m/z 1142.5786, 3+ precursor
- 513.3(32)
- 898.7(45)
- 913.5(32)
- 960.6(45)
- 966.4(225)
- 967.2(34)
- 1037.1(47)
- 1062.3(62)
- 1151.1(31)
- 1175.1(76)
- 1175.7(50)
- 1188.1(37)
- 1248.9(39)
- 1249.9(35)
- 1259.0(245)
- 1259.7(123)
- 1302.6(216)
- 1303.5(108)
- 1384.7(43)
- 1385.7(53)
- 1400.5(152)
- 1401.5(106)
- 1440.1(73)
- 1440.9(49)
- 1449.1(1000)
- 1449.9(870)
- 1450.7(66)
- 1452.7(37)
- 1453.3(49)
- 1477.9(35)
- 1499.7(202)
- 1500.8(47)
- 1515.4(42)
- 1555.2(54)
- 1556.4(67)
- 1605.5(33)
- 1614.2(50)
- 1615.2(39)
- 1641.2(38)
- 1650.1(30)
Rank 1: AKTQTPPVSPAPQPTEERLPSSPVYEDAASFK (90%)
Molecular formula: C152H237N39O51; Precursor mass error: -0.3 ppm; Backbone bonds with an ion: 5 of 31; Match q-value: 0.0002; Organism: Homo sapiens; Measured neutral mass: 3424.714 Da; Order not fixed by the main ion series: A1-Q4, P6-V8, P10-P14, T15-K32
Peak labels: y27²⁺ (1449.1), y23²⁺ (1259.0), y27³⁺ (966.4), y24²⁺ (1302.6), y28²⁺ (1499.7), b14 (1400.5), b14 13C (1401.5), b26-H2O²⁺ (1385.7)

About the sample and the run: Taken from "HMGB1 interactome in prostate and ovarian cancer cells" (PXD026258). Sample source (organism): Homo sapiens. Experimental condition: material: cancer cells. Proteolytic enzyme: trypsin. Measured on LTQ Orbitrap Velos (CID). Fragment m/z values are accurate only to about 0.5.